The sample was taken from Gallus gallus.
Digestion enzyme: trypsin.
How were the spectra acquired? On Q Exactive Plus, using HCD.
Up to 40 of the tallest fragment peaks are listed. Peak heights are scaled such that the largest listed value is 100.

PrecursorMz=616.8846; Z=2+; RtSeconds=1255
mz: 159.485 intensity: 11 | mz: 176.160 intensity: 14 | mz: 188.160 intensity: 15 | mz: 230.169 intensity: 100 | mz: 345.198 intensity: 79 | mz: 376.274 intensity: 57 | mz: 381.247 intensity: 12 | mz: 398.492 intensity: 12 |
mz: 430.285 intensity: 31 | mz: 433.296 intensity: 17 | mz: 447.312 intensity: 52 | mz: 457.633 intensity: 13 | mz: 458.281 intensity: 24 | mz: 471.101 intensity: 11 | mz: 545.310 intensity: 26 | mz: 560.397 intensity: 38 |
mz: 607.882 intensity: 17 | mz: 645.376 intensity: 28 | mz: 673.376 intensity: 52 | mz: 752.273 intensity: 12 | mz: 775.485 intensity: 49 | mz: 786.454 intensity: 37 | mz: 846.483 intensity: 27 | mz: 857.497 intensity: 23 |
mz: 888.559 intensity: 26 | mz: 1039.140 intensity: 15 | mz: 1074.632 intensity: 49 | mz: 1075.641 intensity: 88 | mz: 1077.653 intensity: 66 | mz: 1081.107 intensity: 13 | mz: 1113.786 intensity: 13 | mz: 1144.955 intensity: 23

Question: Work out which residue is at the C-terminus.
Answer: It is lysine (K).

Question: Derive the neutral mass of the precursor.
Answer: 1231.755 Da = 2 × (m/z − 1.00728).

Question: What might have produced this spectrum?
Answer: {"(tmt)-DLSQLAK(tmt)": 0.99}

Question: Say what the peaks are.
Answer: 230.17 is whole tag, 345.20 is b1, 376.27 is y1, 673.38 is b4, 447.31 is y2, 775.49 is y5, 560.40 is y3, 786.45 is b5, 430.29 is a2, 645.38 is a4, 545.31 is b3, 888.56 is y6, 458.28 is b2, 857.50 is b6, 607.88 is parent-H2O 2+

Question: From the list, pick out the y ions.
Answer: y1, y2, y3, y5 and y6.

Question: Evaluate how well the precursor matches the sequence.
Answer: The expected m/z is 616.8844, making the error +0.4 ppm.

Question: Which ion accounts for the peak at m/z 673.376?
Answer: The peak at m/z 673.376 comes from b4, that is, the first 4 residues (DLSQ), charge 1+.